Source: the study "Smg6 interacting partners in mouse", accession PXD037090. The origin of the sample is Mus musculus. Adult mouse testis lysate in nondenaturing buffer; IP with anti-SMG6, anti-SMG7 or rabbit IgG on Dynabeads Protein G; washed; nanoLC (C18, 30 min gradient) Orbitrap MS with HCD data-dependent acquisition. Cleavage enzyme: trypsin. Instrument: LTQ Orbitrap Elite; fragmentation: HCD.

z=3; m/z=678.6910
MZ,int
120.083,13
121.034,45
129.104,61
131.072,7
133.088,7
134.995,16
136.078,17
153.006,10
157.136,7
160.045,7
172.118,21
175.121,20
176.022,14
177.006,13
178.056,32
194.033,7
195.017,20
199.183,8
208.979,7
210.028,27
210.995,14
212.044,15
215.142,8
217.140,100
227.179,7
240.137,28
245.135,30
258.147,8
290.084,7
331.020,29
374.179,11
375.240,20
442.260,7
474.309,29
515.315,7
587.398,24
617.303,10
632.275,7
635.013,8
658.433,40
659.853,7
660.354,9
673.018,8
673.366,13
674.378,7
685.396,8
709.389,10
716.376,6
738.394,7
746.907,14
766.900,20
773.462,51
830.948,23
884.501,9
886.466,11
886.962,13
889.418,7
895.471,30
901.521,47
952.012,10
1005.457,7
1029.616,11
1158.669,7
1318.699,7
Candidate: MLEKDVC[+57.0215]EKQDALVSLR - probable
Modifications: carbamidomethylation on C7
Chemical formula: C85H148N24O29S2
Monoisotopic mass: 2033.0285 Da
Precursor error: +11.1 ppm
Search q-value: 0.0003
Protein match: Protein RUFY3 (Rufy3, Q9D394)
Neutral mass: 2033.051 Da
Order not fixed by the main ion series: S15-L16
Fragment ions:
mz,ion
175.121,y1
217.140,a2
240.137,internal-EK-H2O
245.135,b2
258.147,internal-EK
290.084,internal-C[+57.0215]E
374.179,b3
375.240,y3
442.260,y8-H2O 2+
474.309,y4
515.315,y9 2+
587.398,y5
617.303,b5
635.013,y16 3+
658.433,y6
659.853,y11 2+
660.354,y11 2+ M+1
673.018,p-NH3 3+
709.389,y12 2+
716.376,b6
766.900,y13 2+
773.462,y7
830.948,y14 2+
884.501,y8-NH3
886.466,y15-H2O 2+
886.962,y15-NH3 2+
895.471,y15 2+
901.521,y8
952.012,y16 2+
1005.457,b8
1029.616,y9
1158.669,y10
1318.699,y11